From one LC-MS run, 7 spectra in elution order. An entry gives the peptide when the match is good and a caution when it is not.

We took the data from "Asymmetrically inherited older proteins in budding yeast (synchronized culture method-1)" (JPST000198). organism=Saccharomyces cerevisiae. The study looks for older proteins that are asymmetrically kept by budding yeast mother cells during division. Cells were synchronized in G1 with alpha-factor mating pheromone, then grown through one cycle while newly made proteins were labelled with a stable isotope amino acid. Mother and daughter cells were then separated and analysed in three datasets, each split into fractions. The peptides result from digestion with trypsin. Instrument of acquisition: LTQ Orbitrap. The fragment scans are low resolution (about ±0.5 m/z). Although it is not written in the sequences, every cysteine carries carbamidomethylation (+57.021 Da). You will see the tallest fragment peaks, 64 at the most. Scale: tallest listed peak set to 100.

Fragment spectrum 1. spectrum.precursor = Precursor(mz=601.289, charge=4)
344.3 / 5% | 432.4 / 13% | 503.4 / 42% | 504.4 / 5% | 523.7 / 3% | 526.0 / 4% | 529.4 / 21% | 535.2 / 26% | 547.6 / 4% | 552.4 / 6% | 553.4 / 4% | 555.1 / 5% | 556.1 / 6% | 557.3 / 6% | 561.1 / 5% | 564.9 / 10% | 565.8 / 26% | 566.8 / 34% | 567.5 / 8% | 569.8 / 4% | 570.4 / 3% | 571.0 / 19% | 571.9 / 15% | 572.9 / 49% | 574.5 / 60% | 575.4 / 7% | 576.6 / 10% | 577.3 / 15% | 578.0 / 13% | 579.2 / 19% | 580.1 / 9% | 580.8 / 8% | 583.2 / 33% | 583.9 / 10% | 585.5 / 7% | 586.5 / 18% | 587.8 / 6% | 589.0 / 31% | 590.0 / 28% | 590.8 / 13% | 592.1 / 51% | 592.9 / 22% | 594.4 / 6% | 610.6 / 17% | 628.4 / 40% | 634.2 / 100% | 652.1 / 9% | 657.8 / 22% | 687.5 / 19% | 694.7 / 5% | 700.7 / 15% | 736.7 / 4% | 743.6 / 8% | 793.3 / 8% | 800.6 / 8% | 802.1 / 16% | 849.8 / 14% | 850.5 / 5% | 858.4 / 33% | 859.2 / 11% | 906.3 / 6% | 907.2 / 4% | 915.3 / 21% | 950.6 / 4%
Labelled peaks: 432.4 = y3; 503.4 = y4; 574.5 = y5; 687.5 = y6; 800.6 = y7; 571.0 = y10^2+; 802.1 = b14^2+; 858.4 = b15^2+; 572.9 = b15^3+; 610.6 = b16^3+; 950.6 = b17^2+; 634.2 = b17^3+; 535.2 = b14^3+ or b5-H2O; 504.4 = y4 isotope; 575.4 = y5 isotope
Proposed sequence: QASEHDHKAEENPELLAAQER 99%
Molecular formula: C99H156N32O38 | Share of listed intensity explained: 39%

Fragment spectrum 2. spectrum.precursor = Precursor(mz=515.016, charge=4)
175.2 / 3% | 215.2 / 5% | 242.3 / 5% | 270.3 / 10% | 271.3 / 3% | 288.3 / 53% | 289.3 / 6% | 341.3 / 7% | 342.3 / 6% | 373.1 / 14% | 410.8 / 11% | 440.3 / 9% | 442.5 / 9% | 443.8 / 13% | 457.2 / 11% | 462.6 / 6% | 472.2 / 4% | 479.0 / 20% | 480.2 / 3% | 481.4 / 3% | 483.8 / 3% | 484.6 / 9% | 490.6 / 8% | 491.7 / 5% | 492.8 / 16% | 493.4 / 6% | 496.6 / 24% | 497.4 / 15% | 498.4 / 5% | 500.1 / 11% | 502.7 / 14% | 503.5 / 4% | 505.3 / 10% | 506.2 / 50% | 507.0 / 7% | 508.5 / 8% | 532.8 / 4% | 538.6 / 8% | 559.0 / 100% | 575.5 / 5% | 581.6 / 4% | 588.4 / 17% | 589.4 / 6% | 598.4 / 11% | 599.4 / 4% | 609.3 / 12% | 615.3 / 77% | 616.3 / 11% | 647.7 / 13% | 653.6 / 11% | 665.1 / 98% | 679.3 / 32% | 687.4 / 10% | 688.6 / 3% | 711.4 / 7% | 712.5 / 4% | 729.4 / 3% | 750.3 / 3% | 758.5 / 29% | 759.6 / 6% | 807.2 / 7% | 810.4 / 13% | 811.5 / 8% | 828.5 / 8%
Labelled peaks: 175.2 = y1; 559.0 = y10^2+; 410.8 = y11^3+; 665.1 = y12^2+; 443.8 = y12^3+; 653.6 = y18^3+; 215.2 = b2; 729.4 = b7; 828.5 = b8; 588.4 = b11^2+; 711.4 = b7-H2O; 810.4 = b8-H2O; 288.3 = a3; 373.1 = y3 or y10^3+; 615.3 = y11^2+ or y17^3+; 712.5 = b7-H2O isotope
Proposed sequence: VDTENGIVIPHAHGDEVVR 99%
Molecular formula: C88H141N27O30 | Share of listed intensity explained: 48%

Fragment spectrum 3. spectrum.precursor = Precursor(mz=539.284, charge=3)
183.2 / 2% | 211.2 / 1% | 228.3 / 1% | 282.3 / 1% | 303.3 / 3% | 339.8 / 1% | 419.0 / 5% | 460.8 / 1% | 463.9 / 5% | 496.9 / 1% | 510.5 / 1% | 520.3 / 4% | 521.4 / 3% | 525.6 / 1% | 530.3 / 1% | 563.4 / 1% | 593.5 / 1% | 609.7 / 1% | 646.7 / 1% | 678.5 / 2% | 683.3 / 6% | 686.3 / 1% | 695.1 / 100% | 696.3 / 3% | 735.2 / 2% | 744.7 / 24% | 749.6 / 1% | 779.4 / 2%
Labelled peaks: 303.3 = y2; 695.1 = y11^2+; 463.9 = y11^3+; 744.7 = y12^2+
Proposed sequence: KVPLEELEDMEKR 99%
Molecular formula: C69H118N18O24S | Share of listed intensity explained: 74%

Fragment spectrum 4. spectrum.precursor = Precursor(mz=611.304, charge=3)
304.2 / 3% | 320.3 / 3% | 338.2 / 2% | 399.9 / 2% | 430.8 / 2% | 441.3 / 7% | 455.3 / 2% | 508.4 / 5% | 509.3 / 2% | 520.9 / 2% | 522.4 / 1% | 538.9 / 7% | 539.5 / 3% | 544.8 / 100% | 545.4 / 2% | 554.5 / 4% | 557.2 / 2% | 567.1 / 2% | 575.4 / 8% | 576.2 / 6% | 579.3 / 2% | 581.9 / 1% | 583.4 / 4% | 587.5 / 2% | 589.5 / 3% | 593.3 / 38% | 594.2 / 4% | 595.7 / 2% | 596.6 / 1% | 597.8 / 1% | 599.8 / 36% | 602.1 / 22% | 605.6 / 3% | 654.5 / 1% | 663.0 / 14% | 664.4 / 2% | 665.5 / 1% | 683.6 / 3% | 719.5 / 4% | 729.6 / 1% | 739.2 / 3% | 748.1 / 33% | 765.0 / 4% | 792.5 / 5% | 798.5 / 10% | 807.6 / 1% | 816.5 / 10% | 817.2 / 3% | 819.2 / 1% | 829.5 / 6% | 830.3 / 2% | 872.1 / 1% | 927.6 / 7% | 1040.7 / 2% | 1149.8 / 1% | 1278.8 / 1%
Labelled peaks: 441.3 = y3; 554.5 = y4; 683.6 = y5; 798.5 = y6; 399.9 = y6^2+; 927.6 = y7; 1040.7 = y8; 663.0 = y11^2+; 719.5 = y12^2+; 748.1 = y13^2+; 816.5 = y14^2+; 544.8 = y14^3+; 338.2 = b3; 508.4 = b5; 664.4 = b7; 792.5 = b8; 575.4 = b11^2+; 765.0 = b14^2+; 829.5 = b15^2+; 739.2 = y13-H2O^2+; 320.3 = b3-H2O; 589.5 = b6-H2O; 509.3 = b5 isotope; 665.5 = b7 isotope
Proposed sequence: AEHGLVGQLEDELHER 99%
Molecular formula: C77H122N24O28 | Share of listed intensity explained: 60%

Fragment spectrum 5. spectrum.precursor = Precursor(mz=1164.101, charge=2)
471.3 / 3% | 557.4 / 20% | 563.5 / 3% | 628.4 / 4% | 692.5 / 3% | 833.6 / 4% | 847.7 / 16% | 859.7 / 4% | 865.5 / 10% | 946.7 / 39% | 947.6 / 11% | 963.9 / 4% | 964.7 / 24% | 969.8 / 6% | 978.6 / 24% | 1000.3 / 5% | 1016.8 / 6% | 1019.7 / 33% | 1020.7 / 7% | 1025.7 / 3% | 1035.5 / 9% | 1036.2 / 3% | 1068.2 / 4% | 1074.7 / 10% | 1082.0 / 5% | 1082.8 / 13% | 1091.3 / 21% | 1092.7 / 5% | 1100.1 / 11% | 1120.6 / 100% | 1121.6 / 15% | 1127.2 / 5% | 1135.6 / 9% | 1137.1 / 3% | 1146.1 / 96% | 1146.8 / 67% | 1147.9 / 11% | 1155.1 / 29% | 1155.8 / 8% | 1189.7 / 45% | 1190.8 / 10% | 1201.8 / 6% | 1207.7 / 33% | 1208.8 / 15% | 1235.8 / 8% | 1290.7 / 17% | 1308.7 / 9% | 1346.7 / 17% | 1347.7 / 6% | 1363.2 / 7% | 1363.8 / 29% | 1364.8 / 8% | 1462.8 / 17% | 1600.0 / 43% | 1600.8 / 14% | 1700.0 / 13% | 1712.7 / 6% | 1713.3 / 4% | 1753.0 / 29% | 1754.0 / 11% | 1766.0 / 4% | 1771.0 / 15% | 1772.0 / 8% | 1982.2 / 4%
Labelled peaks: 557.4 = y5; 628.4 = y6; 1019.7 = y9; 1120.6 = y10; 1235.8 = y11; 1363.8 = y12; 1462.8 = y13; 1600.0 = y14; 1100.1 = y19^2+; 865.5 = b7; 964.7 = b8; 1092.7 = b9; 1207.7 = b10; 1308.7 = b11; 1700.0 = b14; 1771.0 = b15; 1346.7 = y12-NH3; 847.7 = b7-H2O; 946.7 = b8-H2O; 1074.7 = b9-H2O; 1189.7 = b10-H2O; 1290.7 = b11-H2O; 1753.0 = b15-H2O; 1155.1 = precursor-H2O^2+; 1020.7 = y9 isotope; 1121.6 = y10 isotope; 1190.8 = b10-H2O isotope; 1208.8 = b10 isotope; 1347.7 = y12-NH3 isotope; 1364.8 = y12 isotope; 1600.8 = y14 isotope; 1754.0 = b15-H2O isotope; 1772.0 = b15 isotope
Proposed sequence: EKDELLHVQDTPMYAPISLK 99%
Molecular formula: C104H167N25O33S | Share of listed intensity explained: 65%

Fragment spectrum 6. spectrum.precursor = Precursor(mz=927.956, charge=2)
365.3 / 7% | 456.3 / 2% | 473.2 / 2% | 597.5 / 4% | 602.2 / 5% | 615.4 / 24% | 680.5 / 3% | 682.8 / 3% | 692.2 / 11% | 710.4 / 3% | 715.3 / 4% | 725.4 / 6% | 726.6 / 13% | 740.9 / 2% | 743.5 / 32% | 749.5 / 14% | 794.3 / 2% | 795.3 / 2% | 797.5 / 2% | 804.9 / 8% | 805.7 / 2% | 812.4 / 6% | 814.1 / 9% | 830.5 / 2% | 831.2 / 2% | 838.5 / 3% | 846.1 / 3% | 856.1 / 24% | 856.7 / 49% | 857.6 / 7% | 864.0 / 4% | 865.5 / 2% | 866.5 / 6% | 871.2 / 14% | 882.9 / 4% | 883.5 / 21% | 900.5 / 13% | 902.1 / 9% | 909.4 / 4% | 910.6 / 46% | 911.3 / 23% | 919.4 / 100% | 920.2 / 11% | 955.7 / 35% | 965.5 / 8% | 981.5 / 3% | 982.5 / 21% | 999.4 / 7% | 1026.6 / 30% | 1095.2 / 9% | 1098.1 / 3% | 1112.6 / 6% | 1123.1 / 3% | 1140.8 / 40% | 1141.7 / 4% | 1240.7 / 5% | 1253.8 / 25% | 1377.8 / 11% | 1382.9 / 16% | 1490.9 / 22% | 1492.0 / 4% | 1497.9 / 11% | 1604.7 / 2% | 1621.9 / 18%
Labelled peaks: 365.3 = y3; 615.4 = y5; 743.5 = y6; 856.7 = y7; 955.7 = y8; 1026.6 = y9; 1140.8 = y10; 1253.8 = y11; 1382.9 = y12; 692.2 = y12^2+; 1497.9 = y13; 749.5 = y13^2+; 814.1 = y14^2+; 871.2 = y15^2+; 473.2 = b4; 602.2 = b5; 715.3 = b6; 900.5 = b8; 1112.6 = b10; 1240.7 = b11; 1377.8 = b12; 1490.9 = b13; 1621.9 = b14; 597.5 = y5-H2O; 725.4 = y6-H2O; 726.6 = y6-NH3; 838.5 = y7-H2O; 456.3 = b4-NH3; 812.4 = b7-NH3; 883.5 = b8-NH3; 981.5 = b9-H2O; 982.5 = b9-NH3; 919.4 = precursor-H2O^2+; 857.6 = y7 isotope; 1141.7 = y10 isotope; 1492.0 = b13 isotope
Proposed sequence: NNEDELNAVIQHLMSK 99%
Molecular formula: C77H127N23O28S | Share of listed intensity explained: 75%

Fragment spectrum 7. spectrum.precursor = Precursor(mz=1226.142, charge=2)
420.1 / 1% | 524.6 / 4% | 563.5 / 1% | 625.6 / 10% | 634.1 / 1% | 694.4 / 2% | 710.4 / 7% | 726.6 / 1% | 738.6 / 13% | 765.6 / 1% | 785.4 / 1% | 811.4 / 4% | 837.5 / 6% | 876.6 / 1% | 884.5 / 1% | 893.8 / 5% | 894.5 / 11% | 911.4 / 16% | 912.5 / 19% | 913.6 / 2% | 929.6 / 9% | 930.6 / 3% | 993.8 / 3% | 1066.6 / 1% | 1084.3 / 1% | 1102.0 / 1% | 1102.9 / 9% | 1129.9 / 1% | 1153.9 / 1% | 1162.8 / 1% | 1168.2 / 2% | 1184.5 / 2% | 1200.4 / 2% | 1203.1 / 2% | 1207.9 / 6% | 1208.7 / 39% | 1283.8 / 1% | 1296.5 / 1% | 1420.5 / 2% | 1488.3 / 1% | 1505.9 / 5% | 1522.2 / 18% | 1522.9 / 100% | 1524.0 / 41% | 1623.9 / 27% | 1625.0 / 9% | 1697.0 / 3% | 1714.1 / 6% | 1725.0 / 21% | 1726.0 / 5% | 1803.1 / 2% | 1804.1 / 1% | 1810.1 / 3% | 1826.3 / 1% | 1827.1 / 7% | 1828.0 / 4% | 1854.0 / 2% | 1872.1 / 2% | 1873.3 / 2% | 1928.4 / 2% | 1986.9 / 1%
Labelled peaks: no assignments
Proposed sequence: no confident match